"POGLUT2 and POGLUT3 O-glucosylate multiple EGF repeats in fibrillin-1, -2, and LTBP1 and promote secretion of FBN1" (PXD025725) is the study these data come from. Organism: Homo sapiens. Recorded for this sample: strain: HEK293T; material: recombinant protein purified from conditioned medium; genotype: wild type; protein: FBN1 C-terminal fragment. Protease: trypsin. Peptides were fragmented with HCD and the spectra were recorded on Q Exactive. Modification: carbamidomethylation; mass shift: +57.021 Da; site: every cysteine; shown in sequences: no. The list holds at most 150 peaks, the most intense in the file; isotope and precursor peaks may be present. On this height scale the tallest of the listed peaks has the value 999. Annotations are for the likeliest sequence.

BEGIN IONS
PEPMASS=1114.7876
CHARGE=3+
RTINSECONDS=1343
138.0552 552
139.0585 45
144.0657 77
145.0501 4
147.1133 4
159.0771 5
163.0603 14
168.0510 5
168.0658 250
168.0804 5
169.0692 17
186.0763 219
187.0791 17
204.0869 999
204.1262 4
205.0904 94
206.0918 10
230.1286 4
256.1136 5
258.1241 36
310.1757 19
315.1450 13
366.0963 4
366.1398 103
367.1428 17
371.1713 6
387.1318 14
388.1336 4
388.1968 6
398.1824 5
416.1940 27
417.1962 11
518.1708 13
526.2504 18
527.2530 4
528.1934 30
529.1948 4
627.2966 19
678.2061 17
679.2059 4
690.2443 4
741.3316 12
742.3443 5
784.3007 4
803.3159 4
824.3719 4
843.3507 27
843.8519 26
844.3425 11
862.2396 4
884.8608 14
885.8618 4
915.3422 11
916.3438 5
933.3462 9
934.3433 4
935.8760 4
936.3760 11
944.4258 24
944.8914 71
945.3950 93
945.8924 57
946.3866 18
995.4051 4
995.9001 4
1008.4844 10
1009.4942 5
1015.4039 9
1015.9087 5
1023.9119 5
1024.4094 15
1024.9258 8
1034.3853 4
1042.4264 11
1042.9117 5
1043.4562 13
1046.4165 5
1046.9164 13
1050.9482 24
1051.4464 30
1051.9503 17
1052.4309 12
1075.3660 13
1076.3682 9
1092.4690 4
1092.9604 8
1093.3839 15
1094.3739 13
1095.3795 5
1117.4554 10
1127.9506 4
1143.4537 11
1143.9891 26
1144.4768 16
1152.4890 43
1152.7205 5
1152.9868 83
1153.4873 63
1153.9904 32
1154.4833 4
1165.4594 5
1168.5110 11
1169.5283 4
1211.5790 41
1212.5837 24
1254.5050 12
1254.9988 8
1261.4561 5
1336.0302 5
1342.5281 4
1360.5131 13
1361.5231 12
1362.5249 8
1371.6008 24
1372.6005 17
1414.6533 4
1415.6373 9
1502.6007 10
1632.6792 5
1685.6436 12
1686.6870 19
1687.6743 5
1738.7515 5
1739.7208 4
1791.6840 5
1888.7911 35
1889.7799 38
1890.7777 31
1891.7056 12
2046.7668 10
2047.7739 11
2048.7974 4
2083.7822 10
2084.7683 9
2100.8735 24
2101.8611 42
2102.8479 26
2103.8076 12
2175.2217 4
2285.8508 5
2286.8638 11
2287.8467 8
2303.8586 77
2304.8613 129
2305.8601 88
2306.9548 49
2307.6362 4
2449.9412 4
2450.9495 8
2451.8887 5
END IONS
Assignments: y2 = 310.1757; y4 = 526.2504; y5 = 627.2966; y6 = 741.3316; y9 = 1008.4844; y10 = 1168.5110; y14^2+ = 843.3507; b2 = 258.1241; b3 = 315.1450; b4 = 416.1940; b9 = 1093.3839; y15-H2O^2+ = 884.8608; b8-H2O = 915.3422; b9-H2O = 1075.3660; a4 = 388.1968; ox HexNAc fragment = 138.0552; ox HexNAc fragment = 144.0657; ox HexNAc-2H2O = 168.0658; ox HexNAc-H2O = 186.0763; ox HexNAc = 204.0869; ox HexHexNAc = 366.1398; ox Hex2HexNAc = 528.1934; Y0^2+ = 1050.9482; Y1^2+ = 1152.4890; Y0 = 2100.8735; internal GT = 159.0771; internal PCE = 387.1318; internal PCEM = 518.1708; internal PCEMC = 678.2061; ox HexNAc fragment M+1 = 139.0585; ox HexNAc-2H2O M+1 = 169.0692; ox HexNAc-H2O M+1 = 187.0791; ox HexNAc M+1 = 205.0904; ox HexNAc M+2 = 206.0918; ox HexHexNAc M+1 = 367.1428; internal PCE M+1 = 388.1336; b4 M+1 = 417.1962; y4 M+1 = 527.2530; ox Hex2HexNAc M+1 = 529.1948; internal PCEMC M+1 = 679.2059; y14^2+ M+1 = 843.8519; b8-H2O M+1 = 916.3438; y9 M+1 = 1009.4942; Y0^2+ M+1 = 1051.4464; Y0^2+ M+2 = 1051.9503; b9-H2O M+1 = 1076.3682; Y1^2+ M+1 = 1152.9868; Y1^2+ M+2 = 1153.4873; Y1^2+ M+3 = 1153.9904; Y0 M+1 = 2101.8611; Y0 M+2 = 2102.8479
Interpretation: AWGTPCEMCPAVNTSEYK plus an N-glycan near 1241 Da; its composition is open
Estimated probability: 0.90
Close rivals: none